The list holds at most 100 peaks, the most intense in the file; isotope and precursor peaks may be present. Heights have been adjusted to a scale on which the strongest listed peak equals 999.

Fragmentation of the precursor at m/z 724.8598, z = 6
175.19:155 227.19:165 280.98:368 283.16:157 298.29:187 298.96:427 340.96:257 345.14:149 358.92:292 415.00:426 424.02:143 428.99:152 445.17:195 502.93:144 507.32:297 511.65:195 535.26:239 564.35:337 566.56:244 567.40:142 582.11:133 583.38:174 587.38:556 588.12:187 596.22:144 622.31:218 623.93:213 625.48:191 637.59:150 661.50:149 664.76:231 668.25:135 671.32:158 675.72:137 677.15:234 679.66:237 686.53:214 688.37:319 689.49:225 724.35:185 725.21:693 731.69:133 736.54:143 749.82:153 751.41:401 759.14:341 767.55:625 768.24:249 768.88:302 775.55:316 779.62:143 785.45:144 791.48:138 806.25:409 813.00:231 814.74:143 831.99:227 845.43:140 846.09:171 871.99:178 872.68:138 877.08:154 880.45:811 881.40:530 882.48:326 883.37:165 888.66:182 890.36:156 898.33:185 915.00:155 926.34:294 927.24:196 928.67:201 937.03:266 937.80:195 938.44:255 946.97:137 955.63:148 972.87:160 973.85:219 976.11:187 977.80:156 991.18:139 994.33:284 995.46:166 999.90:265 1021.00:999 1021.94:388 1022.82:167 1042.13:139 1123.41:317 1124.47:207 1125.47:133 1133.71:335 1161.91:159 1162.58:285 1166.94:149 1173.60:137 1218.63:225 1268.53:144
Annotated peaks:
mz,ion
175.19,y(1) +R
445.17,y(3) +NR
587.38,y(5) +AA
688.37,y(12)²⁺
767.55,y(14)²⁺ +GT
1021.00,y(19)²⁺
1133.71,y(21)²⁺ +PK
1218.63,y(23)²⁺ +LG
298.96,b(3) +AQV
535.26,b(5) +HV
622.31,b(6) +S
751.41,b(7) +E
880.45,b(8) +E
994.33,b(10) +GG
1123.41,b(11) +E
881.40,b(8) 13C
995.46,b(10) 13C
1124.47,b(11) 13C
Interpretation: AQVHVSEEGGEPEAM[+15.9949]LQVLGPKPALPEGTEDTAKEDAANRR with an M+1 precursor
ID confidence: fairly high, 90%
Other possibilities: AQ[+0.9840]VHVSEEGGEPEAM[+15.9949]LQVLGPKPALPEGTEDTAKEDAANRR (very low, 5%)
The 1 Da shift has two readings: isotope or deamidation.
Modified residues: oxidation on M15; Molecular formula: C182H296N54O67S; Calculated mass: 4342.1136 Da; Bond coverage: 15 of 40

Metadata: Organisms in this study: Rattus norvegicus and Mus musculus. Immunoprecipitation, SDS-PAGE with Coomassie stain; interactome lanes cut into seven slices or single protein bands excised; in-gel trypsin digestion, C18 desalting; LC-MS/MS on Orbitrap Elite and Orbitrap Fusion Lumos. Fragment m/z values are accurate only to about 0.5.